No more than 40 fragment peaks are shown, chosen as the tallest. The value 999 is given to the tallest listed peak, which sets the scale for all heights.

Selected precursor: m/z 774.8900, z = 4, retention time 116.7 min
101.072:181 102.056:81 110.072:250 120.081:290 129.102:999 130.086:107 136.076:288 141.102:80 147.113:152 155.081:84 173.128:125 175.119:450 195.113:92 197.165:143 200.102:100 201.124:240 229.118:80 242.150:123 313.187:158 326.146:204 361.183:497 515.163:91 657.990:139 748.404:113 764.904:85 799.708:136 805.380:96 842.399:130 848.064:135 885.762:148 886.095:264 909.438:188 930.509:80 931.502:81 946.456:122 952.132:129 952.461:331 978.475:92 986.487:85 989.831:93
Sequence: KIQALQQQADEAEDRAQGLQRELDGER at M+1 0.25; else KIQALQQ(+0.98)QADEAEDRAQGLQRELDGER 0.10; else KIQ(+0.98)ALQQQADEAEDRAQGLQRELDGER 0.10; else KIQALQQQ(+0.98)ADEAEDRAQGLQRELDGER 0.10; else something unlisted 0.45
Measured neutral mass: 3095.531 Da (M+1 peak)
Assignments for the leading candidate:
101.072	immonium Q
102.056	immonium E
175.119	y1+
313.187	IQA internal
361.183	y3+
657.990	y17+++
805.380	y21+++
848.064	y22+++
885.762	y23+++
886.095	y23+++ isotope
909.438	y24+++
952.132	y25+++
952.461	y25+++ isotope
986.487	y17++
989.831	y26+++

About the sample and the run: The sample derives from Homo sapiens. Sample conditions: material: peripheral blood mononuclear cells; treatment: inflammatory stimulation; extract: cytoplasmic protein fraction; method: Q Exactive, shotgun LC-MS/MS. Digestion: trypsin. Fragmented by HCD.